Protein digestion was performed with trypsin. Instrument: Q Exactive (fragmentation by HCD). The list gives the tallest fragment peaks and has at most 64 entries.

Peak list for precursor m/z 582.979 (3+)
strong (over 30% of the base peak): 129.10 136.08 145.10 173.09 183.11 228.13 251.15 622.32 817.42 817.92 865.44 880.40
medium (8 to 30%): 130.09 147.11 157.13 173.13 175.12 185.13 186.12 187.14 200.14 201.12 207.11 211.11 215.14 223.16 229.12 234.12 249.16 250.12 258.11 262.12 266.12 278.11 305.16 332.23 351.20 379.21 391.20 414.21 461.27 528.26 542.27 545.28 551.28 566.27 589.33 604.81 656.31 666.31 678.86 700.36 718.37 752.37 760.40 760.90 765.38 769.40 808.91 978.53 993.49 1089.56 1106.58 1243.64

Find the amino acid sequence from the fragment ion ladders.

In neutral form, the 3+ precursor at m/z 582.979 has a mass of 1745.915 Da.

y series from the C-terminal end, starting value H2O + H+ (19.018):
y1 147.11: +128.09 = K
y3 332.23: +185.12 = a gap, perhaps G + K
y4 461.27: +129.04 = E
y5 589.33: +128.06 = Q
y6 718.37: +129.04 = E
y7 865.44: +147.07 = F
y8 978.53: +113.09 = L/I
y9 1106.58: +128.05 = Q
y10 1243.64: +137.06 = H
From the last y ion to the whole peptide (MH+): 503.28 = a gap of unknown composition

b ladder as read from the N-terminus, with a proton (1.007) as the base:
b2 228.13: +227.12 = a gap, perhaps A + R, or L/I + N, or Q + V
b3 391.20: +163.07 = Y
b 769.40: +378.20 = a gap of unknown composition

The complement of y 1243.64 lies 113.09 from b 391.20: L/I

That gives <gap 227.12>YLHQLFEQE<gap 185.12>K; these steps do not settle the rest. L = Leu or Ile.

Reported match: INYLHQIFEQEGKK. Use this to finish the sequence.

227.12: IN, 227.127 by calculation
185.12: GK, 185.116 by calculation
The peptide's calculated mass is 1745.910 Da.

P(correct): 99%
Labelled peaks:
129.10 → y1-H2O
130.09 → y1-NH3
136.08 → immonium Y
147.11 → y1
186.12 → int. GK
200.14 → a2
211.11 → b2-NH3
223.16 → int. LH-CO
228.13 → b2
250.12 → int. NY-CO
251.15 → int. LH
258.11 → int. EQ
266.12 → int. HQ
278.11 → int. NY
332.23 → y3
379.21 → int. LHQ
391.20 → b3
414.21 → int. YLH
461.27 → y4
528.26 → int. NYLH
542.27 → int. YLHQ
545.28 → y9-NH3²⁺
589.33 → y5
622.32 → y10²⁺
678.86 → y11²⁺
700.36 → y6-H2O
718.37 → y6
752.37 → b6-NH3
760.40 → y12²⁺
760.90 → y12²⁺ M+1
769.40 → b6
808.91 → y13-NH3²⁺
817.42 → y13²⁺
817.92 → y13²⁺ M+1
865.44 → y7
978.53 → y8
1089.56 → y9-NH3
1106.58 → y9
1243.64 → y10